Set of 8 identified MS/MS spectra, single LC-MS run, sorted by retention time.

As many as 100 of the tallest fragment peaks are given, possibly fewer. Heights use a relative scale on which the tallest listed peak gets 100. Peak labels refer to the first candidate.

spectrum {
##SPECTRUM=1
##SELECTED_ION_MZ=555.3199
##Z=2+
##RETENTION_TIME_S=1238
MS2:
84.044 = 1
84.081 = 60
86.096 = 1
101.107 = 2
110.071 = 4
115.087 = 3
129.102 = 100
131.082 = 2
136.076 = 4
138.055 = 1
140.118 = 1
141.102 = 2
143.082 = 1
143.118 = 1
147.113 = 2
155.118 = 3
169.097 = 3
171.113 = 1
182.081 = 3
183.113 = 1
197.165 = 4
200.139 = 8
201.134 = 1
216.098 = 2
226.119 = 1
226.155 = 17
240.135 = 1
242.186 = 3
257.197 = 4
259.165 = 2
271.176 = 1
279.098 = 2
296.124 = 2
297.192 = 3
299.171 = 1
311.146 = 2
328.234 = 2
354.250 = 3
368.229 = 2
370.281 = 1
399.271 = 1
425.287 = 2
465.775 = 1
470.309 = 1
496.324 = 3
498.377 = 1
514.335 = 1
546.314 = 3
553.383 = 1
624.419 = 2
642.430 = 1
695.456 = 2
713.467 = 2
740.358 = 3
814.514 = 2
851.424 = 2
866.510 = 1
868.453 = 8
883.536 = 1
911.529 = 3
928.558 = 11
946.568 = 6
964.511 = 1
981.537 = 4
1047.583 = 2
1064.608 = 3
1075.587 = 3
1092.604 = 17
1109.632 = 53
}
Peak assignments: y1 182.08; y2 296.12; y6 740.36; y7 868.45; y8 981.54; b2 242.19; b3 370.28; b4 498.38; b6 713.47; b7 814.51; b8 928.56; y2-NH3 279.10; y7-NH3 851.42; y8-NH3 964.51; b6-H2O 695.46; b8-NH3 911.53; a1 101.11; precursor-H2O++ 546.31; precursor 1109.63; imm(K-NH3) 84.08; imm(L/I) 86.10; imm(Y) 136.08
Leading candidate: KIKKTNTNY [confident]
Mods: none | Precursor error: +1.1 ppm | Explained intensity: 43% | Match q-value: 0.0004

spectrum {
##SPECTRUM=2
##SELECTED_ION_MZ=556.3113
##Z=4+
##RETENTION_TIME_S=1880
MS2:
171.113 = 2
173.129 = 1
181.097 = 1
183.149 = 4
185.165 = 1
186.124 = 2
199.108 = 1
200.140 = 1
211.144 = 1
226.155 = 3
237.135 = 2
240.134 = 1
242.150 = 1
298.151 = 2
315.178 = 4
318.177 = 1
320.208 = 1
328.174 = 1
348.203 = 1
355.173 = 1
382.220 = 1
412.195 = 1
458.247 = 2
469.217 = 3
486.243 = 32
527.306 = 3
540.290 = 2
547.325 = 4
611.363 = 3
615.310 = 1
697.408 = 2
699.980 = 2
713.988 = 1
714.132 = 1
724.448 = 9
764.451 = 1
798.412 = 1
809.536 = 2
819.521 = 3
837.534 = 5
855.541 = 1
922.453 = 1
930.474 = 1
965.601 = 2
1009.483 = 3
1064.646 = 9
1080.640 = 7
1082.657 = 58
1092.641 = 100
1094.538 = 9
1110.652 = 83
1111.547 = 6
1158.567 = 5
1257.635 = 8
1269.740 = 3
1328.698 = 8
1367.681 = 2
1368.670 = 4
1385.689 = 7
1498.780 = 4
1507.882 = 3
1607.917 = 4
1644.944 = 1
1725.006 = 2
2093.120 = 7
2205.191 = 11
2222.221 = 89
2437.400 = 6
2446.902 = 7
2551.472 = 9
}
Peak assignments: y3 318.18; y6 615.31; y10 1158.57; y11 1257.64; y12 1385.69; y13 1498.78; b2 242.15; b6 724.45; b7 837.53; b13 1607.92; y2-H2O 186.12; y12-H2O 1367.68; y12-NH3 1368.67; b7-H2O 819.52; a7 809.54; precursor 2222.22
Leading candidate: IQRTPKIQVYSRHPAENGK [probable]
Mods: none | Precursor error: +3.6 ppm | Explained intensity: 25% | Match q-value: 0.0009

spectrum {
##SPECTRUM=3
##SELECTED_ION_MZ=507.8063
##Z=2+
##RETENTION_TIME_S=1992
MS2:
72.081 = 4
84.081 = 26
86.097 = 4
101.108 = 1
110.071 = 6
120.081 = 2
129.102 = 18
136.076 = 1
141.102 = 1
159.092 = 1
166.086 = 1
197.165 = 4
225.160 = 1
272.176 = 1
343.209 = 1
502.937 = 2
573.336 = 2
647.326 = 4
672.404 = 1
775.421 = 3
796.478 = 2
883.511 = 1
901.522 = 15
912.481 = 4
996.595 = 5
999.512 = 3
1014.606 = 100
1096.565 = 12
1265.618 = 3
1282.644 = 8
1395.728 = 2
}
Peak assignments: y5 573.34; y6 672.40; b3 343.21; b7 796.48; b8 883.51; precursor 1014.61; imm(V) 72.08; imm(L/I) 86.10
Leading candidate: VSRVPTRSL [probable]
Mods: none | Precursor error: -0.1 ppm | Explained intensity: 48% | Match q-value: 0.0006

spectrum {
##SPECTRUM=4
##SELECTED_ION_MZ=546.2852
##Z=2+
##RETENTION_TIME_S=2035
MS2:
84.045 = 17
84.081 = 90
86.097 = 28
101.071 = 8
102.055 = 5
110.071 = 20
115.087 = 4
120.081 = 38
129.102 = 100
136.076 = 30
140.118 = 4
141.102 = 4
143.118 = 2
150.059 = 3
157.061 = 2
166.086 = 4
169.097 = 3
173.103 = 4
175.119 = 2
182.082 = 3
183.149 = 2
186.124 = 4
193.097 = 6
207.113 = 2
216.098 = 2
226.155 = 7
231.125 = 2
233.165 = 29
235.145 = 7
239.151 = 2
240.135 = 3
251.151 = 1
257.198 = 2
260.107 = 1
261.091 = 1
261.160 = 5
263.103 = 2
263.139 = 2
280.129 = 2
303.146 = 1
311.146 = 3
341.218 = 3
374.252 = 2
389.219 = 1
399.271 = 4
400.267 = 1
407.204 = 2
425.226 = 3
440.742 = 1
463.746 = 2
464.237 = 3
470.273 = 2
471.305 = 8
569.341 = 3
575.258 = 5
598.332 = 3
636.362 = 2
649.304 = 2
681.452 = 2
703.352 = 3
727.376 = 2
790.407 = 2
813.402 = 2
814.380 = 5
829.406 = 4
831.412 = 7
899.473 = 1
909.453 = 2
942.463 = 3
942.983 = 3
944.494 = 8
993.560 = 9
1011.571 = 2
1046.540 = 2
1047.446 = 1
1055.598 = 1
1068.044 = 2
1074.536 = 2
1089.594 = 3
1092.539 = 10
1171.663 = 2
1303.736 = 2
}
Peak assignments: y1 166.09; y2 280.13; y5 575.26; y6 703.35; y7 831.41; y8 944.49; b2 261.16; b3 389.22; b8++ 463.75; y2-NH3 263.10; y7-H2O 813.40; y7-NH3 814.38; y7-H2O++ 407.20; y8-NH3++ 464.24; b5-H2O 636.36; b8-NH3 909.45; a2 233.17; imm(Q-NH3) 84.05; imm(K-NH3) 84.08; imm(L/I) 86.10; imm(Q) 101.07; imm(H) 110.07; imm(F) 120.08
Leading candidate: FIQKHGTNF [confident]
Mods: none | Precursor error: -0.1 ppm | Explained intensity: 49% | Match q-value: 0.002

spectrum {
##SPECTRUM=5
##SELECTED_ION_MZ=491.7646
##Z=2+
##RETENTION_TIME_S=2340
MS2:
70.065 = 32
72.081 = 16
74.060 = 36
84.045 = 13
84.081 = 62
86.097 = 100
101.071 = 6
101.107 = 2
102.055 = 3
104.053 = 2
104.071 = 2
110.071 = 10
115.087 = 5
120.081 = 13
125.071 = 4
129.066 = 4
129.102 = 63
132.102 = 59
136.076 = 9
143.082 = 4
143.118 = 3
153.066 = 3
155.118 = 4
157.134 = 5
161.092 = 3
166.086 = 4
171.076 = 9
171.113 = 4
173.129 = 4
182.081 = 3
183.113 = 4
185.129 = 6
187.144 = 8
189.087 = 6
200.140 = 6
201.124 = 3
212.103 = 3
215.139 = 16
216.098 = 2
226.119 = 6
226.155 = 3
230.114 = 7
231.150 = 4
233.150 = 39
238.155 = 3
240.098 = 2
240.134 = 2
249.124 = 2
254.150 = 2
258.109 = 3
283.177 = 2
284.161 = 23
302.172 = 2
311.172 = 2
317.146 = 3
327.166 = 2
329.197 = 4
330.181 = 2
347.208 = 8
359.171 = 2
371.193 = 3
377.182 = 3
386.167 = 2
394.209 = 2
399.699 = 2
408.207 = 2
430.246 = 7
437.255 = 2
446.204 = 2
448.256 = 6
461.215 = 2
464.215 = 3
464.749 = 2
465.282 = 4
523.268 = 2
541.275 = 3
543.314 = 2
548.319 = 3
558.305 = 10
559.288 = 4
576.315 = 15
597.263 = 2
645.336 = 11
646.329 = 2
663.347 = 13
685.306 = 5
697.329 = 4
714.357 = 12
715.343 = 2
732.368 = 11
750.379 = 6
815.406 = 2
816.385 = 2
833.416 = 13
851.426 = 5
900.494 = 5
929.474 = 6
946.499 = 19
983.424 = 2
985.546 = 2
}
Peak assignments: y1 132.10; y2 233.15; b2 200.14; b3 347.21; b4 448.26; b5 576.32; b6 663.35; b7 750.38; b8 851.43; y2-H2O 215.14; y3-H2O 302.17; b2-NH3 183.11; b3-H2O 329.20; b3-NH3 330.18; b4-H2O 430.25; b5-H2O 558.31; b5-NH3 559.29; b6-H2O 645.34; b7-H2O 732.37; b8-H2O 833.42; a1 101.11; a5 548.32; ST-CO internal 161.09; ST-H2O internal 171.08; ST internal 189.09; TQ-H2O internal 212.10; QS internal 216.10; TQ internal 230.11; FT internal 249.12; TQS internal 317.15; FTQ-H2O internal 359.17; FTQ internal 377.18; FTQS internal 464.22; imm(T) 74.06; imm(Q-NH3) 84.05; imm(K-NH3) 84.08; imm(L/I) 86.10; imm(Q) 101.07; imm(F) 120.08
Leading candidate: KAFTQSSTL [confident]
Mods: none | Precursor error: +1.6 ppm | Explained intensity: 60% | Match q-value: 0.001

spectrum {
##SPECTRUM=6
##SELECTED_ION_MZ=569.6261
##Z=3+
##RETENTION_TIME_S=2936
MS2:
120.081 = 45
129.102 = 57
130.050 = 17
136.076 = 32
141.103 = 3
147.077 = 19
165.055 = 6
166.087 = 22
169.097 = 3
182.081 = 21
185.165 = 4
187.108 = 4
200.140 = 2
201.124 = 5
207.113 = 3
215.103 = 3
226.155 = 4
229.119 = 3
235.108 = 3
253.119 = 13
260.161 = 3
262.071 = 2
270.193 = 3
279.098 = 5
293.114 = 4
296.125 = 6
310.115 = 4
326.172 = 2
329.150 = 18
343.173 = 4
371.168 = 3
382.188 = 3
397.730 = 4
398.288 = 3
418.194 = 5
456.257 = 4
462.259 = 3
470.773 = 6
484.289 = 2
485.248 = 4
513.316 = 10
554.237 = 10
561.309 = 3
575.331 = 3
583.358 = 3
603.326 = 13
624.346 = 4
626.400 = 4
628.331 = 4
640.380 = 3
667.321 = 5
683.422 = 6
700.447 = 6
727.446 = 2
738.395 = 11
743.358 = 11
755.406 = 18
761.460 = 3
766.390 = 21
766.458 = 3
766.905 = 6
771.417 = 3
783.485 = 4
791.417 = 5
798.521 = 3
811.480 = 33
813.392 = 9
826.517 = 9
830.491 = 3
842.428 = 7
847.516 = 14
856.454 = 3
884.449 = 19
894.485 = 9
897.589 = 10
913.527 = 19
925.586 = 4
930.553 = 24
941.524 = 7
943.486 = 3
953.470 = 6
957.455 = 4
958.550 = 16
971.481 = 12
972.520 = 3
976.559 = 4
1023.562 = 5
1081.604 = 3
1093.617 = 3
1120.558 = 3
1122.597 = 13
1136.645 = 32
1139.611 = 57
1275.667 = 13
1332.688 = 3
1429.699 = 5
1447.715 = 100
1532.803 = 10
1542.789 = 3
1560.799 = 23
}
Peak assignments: y1 147.08; y2 260.16; y7 813.39; b3 343.17; b4 456.26; b5 603.33; b6 766.39; b7 894.49; b10 1275.67; b11 1332.69; b12 1447.72; b13 1560.80; y1-NH3 130.05; b12-H2O 1429.70; b13-H2O 1542.79; a5 575.33; a6 738.40; a13 1532.80; HGD internal 310.12; PFH internal 382.19; PFHGD internal 554.24; PFHGDI internal 667.32; imm(F) 120.08; imm(Y) 136.08
Leading candidate: ARDIFYKPFHGDIQ [confident]
Mods: none | Precursor error: -0.7 ppm | Explained intensity: 36% | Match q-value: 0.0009
Looks chimeric with: RIKDLGQFY (2+, m/z 570.31): y1 182.08; b2 270.19; y2 329.15; b3 398.29; b4 513.32; b5 626.40; b6 683.42; b7 811.48; b8 958.55

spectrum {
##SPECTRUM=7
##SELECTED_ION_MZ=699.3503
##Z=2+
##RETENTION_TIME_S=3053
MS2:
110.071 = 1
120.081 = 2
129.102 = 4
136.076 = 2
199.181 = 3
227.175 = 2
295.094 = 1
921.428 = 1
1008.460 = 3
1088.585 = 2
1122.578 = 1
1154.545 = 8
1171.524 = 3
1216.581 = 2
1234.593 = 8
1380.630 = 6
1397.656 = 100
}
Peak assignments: y8 921.43; y9 1008.46; y10 1171.52; b2 227.18; a2 199.18; imm(Y) 136.08
Leading candidate: LLYSDLQRSSSE [probable]
Mods: none | Precursor error: +1.9 ppm | Explained intensity: 10% | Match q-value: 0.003

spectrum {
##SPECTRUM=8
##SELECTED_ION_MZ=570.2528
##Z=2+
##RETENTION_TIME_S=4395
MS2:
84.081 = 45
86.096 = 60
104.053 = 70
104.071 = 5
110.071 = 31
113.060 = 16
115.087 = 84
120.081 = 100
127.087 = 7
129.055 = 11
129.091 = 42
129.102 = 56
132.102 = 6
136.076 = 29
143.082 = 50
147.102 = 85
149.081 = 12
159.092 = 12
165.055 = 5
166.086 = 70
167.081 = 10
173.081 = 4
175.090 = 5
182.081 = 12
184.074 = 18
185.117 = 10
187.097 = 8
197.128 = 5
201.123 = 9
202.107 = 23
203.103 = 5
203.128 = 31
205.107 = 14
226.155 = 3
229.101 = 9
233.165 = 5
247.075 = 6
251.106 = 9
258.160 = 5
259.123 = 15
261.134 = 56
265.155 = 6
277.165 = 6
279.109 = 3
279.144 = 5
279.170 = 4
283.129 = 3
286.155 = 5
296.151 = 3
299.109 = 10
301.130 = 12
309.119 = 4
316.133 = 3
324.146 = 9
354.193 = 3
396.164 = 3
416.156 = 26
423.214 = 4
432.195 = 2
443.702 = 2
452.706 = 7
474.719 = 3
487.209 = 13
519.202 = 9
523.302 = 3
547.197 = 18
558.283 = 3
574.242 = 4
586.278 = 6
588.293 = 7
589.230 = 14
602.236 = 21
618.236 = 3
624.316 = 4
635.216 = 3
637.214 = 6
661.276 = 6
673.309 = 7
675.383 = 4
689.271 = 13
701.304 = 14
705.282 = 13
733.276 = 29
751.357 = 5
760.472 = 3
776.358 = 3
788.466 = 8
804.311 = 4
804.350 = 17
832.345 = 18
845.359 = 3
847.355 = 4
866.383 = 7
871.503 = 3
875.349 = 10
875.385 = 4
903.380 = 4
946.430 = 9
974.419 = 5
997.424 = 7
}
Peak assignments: y1 166.09; y2 265.16; y4 588.29; y5 751.36; y6 866.38; y7 997.42; b2 143.08; b6 689.27; b7 875.35; b8 974.42; a2 115.09; a6 661.28; a7 847.36; a8 946.43; DYH internal 416.16; HWV internal 423.21; YHW internal 487.21; MDYH internal 547.20; YHWV internal 586.28; DYHW internal 602.24; imm(M) 104.05; imm(H) 110.07; imm(F) 120.08; imm(Y) 136.08; imm(W) 159.09
Leading candidate: AAMDYHWVF [confident]
Mods: none | Precursor error: +0.4 ppm | Explained intensity: 41% | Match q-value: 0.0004

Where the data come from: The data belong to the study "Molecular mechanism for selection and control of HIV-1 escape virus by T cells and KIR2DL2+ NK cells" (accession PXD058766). Species in the dataset: Homo sapiens and Human immunodeficiency virus 1. Sample details: strain: CD4.221-C*12:02; material: B lymphoblastoid cells; treatment: HIV-1 NL4-3 PolV472A infection; genotype: virus Pol V472A mutant; time: 3 days post infection; extract: HLA class I peptides (W6/32 immunoprecipitation); fraction: even fraction pool. No protease was used to prepare these peptides. Mass spectrometer: Q Exactive HF.